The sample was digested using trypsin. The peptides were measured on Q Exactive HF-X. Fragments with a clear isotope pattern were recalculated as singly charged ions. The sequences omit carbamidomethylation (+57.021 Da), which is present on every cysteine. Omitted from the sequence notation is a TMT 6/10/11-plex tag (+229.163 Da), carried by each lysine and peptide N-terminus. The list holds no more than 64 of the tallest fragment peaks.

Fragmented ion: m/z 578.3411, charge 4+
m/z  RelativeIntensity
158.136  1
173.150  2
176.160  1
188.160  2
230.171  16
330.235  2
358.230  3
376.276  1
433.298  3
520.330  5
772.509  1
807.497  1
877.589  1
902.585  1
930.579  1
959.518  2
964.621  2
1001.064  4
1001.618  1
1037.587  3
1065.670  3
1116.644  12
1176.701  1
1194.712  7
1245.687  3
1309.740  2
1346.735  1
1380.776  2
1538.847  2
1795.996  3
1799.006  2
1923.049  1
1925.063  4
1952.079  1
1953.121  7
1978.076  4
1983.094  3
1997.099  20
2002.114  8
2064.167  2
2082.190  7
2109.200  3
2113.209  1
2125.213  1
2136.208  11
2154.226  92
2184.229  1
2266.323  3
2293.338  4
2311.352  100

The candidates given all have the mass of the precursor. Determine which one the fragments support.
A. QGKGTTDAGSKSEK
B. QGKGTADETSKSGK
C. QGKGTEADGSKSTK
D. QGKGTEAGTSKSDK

QGKGTADETSKSGK, labeled B. How many b and y ions does each candidate match? 7 for A, 18 for B, 9 for C and 7 for D.

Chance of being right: 99%
Annotation:
ion	m/z
cleaved tag	230.17
a1	330.24
b1	358.23
y1	376.28
y2	433.30
y3	520.33
b3	772.51
y4	877.59
a5	902.59
b5	930.58
y5	964.62
b6	1001.62
y6	1065.67
b7	1116.64
y7-H2O	1176.70
y7	1194.71
b8	1245.69
y8	1309.74
b9	1346.74
y9	1380.78
y11	1538.85
y13	1953.12